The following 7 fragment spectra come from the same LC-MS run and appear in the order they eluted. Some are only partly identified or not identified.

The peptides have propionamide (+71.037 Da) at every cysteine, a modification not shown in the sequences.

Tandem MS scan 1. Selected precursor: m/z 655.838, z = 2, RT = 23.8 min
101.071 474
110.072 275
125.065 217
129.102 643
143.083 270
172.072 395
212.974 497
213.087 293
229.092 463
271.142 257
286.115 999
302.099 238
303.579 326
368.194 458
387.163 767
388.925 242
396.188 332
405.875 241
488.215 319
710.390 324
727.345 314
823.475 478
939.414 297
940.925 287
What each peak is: no assignments
Interpretation: no reliable match

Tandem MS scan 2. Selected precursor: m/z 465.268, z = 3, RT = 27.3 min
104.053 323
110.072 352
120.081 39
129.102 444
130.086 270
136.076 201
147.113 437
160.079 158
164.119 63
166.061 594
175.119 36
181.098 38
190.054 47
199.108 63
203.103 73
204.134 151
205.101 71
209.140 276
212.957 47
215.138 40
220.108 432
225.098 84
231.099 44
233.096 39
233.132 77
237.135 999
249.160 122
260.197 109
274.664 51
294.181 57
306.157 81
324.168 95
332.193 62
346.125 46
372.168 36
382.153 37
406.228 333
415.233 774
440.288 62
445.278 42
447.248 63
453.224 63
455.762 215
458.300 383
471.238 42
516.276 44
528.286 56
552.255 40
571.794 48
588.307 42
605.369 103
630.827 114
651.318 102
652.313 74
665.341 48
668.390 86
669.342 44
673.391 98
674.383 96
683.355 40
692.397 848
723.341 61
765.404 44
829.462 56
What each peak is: no assignments
Interpretation: none found
Several fragments fit a peptide of similar m/z: VHSFPTLK [z=2] - y1+ 147.113, b2+ 237.135, y2+ 260.197, b3+ 324.168, y4+ 458.300, b4+ 471.238, y5+ 605.369, y6+ 692.397, y7+ 829.462

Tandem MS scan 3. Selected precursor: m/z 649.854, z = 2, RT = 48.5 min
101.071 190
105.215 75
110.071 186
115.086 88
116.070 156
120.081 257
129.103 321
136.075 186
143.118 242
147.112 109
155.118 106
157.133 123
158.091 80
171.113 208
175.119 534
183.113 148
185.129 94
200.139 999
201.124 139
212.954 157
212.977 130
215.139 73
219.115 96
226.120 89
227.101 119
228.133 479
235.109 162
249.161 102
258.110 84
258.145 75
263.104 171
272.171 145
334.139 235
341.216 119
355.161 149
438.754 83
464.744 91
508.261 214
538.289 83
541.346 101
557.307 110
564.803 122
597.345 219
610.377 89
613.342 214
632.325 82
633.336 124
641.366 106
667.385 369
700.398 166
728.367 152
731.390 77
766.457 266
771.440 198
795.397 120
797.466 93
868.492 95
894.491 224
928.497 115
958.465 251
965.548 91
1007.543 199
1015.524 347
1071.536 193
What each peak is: no assignments
Interpretation: no confident match

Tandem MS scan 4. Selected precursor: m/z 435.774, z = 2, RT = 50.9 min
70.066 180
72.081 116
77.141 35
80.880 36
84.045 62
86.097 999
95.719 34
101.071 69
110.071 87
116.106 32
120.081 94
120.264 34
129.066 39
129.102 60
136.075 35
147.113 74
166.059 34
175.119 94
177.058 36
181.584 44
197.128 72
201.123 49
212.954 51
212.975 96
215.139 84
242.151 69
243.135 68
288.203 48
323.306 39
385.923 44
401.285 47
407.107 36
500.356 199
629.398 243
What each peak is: [(175.119, "y1+ +R"), (288.203, "y2+ +I"), (401.285, "y3+ +L"), (500.356, "y4+ +V"), (629.398, "y5+ +E"), (129.066, "b2+ +GA"), (242.151, "b3+ +I"), (101.071, "a2+"), (215.139, "internal IE-CO"), (243.135, "internal IE"), (72.081, "immonium V"), (84.045, "immonium E-H2O"), (86.097, "immonium L/I")]
Interpretation: GAIEVLIR 0.90
Chemical formula: C39H71N11O11
Calculated monoisotopic mass: 869.5335 Da
Species: Bos taurus

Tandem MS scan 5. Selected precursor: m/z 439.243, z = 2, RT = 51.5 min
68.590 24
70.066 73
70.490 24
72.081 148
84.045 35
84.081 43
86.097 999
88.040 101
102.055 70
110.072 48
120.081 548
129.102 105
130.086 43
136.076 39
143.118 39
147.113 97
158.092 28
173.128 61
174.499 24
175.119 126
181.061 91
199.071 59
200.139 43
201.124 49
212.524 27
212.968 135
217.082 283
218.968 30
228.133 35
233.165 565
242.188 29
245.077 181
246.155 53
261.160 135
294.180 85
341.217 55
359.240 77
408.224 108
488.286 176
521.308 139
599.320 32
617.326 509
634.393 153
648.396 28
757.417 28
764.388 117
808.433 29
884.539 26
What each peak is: [(175.119, "y1+ +R"), (246.155, "y2+ +A"), (359.240, "y3+ +L"), (488.286, "y4+ +E"), (617.326, "y5+ +E"), (764.388, "y6+ +F"), (261.160, "b2+ +LF"), (158.092, "y1-NH3+"), (599.320, "y5-H2O+"), (233.165, "a2+"), (84.045, "immonium E-H2O"), (86.097, "immonium L/I"), (102.055, "immonium E"), (120.081, "immonium F")]
Interpretation: LFEELAR 0.95
Chemical formula: C40H64N10O12
Calculated monoisotopic mass: 876.4705 Da
Species: Bos taurus

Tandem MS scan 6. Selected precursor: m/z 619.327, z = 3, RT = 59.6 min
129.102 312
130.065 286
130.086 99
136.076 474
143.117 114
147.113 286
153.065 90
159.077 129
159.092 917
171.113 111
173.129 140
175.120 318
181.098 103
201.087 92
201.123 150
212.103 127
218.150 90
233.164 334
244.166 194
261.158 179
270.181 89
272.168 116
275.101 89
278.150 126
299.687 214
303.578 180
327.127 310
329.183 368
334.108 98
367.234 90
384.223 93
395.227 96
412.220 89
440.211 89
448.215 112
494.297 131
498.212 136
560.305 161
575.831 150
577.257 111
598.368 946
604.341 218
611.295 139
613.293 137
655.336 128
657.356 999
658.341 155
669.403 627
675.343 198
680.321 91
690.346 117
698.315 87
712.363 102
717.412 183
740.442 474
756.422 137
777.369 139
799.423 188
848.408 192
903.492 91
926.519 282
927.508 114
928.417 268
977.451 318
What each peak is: no assignments
Interpretation: none found
Several fragments fit a peptide of similar m/z: HNVM(ox)ISTEWAAPNVLR [z=3] - y1+ 175.120, b4+ 498.212, y5+ 598.368, b5+ 611.295, y6+ 669.403, y7+ 740.442, y8+ 926.519, b8+ 928.417

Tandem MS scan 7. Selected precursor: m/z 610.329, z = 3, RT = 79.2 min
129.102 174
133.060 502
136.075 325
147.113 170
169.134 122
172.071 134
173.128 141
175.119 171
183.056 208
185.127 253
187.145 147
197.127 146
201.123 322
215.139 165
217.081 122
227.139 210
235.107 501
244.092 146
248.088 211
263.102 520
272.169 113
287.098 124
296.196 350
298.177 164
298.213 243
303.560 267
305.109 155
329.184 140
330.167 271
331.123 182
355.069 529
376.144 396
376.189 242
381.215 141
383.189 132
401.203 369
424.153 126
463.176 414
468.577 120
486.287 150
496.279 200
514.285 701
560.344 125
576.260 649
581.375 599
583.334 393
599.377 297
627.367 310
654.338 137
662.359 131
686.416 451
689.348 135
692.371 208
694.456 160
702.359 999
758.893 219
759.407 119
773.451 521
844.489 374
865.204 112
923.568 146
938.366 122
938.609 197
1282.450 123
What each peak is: no assignments
Interpretation: none found

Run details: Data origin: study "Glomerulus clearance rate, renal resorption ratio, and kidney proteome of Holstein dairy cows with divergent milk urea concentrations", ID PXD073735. The biological source of the sample is Bos taurus. Experimental condition: strain: German Holstein; material: kidney cortex and medulla; medium: total mixed ration, 15% crude protein. Proteins were digested with trypsin. What were the spectra measured on? Q Exactive HF.